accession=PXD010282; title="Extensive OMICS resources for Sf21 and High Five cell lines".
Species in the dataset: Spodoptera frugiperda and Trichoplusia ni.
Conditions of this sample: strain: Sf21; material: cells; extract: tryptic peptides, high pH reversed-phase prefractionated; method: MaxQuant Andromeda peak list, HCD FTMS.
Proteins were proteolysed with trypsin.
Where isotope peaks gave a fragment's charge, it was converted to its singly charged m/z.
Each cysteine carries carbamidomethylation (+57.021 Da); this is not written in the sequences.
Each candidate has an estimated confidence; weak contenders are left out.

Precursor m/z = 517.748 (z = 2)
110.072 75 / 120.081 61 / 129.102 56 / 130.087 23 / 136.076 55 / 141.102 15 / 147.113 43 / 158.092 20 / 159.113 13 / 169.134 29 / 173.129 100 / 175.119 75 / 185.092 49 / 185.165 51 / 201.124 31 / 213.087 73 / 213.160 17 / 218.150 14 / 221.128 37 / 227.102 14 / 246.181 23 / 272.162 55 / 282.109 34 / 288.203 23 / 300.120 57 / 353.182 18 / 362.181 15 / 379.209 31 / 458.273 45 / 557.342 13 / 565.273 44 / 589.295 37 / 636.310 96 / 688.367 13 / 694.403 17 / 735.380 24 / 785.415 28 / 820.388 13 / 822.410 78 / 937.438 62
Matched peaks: 175.119: y1; 379.209: y3; 565.273: y5; 636.310: y6; 735.380: y7; 822.410: y8; 937.438: y9; 213.087: b2; 300.120: b3; 158.092: y1-NH3; 362.181: y3-NH3; 282.109: b3-H2O; 185.092: a2; 120.081: imm(F)
Matches:
1) PDSVAGEFGR, probability 99%
Modifications: none; Formula: C44H67N13O16; Share of listed intensity explained: 46%; Bonds covered: 7 of 9; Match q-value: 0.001; Neutral mass: 1033.481 Da; Peptide ends: one end was not made by the enzyme; Residues whose order the peaks leave open: G6-E7, F8-G9